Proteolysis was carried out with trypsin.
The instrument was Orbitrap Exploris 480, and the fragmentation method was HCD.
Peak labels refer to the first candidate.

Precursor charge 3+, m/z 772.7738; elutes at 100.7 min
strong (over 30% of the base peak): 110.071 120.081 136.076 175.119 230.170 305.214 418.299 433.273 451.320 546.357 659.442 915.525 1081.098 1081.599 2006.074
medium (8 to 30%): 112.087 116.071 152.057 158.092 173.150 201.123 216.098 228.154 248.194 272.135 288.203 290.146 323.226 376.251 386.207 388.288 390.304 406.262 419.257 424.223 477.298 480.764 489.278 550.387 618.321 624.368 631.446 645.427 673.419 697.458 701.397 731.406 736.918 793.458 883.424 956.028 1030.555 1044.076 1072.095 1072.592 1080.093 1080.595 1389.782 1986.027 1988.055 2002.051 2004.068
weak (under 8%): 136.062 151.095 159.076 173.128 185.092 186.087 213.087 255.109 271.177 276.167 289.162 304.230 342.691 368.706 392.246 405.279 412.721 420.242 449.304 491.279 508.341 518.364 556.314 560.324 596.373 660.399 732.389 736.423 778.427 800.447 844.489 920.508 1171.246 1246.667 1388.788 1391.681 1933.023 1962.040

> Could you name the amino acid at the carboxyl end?
Arginine, symbol R.

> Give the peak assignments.
y1 = 175.119, y2 = 289.162, y4 = 489.278, y5 = 618.321, y6 = 731.406, y7 = 844.489, y8 = 915.525, y9 = 1030.555, y13^2+ = 920.508, y14^2+ = 956.028, b1 = 406.262, b2 = 477.298, b3 = 624.368, b7^2+ = 701.397, b8^2+ = 736.918, b9^2+ = 793.458, y1-NH3 = 158.092, y2-NH3 = 272.135, a2 = 449.304, a3 = 596.373, int(TEK(tmtpro)D) = 778.427, immonium R-NH3 = 112.087, immonium F = 120.081, cleaved tag = 305.214

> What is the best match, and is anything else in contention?
(tmtpro)-TAFTEK(tmtpro)DALLETVNR
Estimated probability: 99%

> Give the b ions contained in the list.
b1, b2, b3, b7, b8 and b9.

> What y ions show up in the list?
y1, y2, y4, y5, y6, y7, y8, y9, y13 and y14.

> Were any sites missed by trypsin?
1, after K6.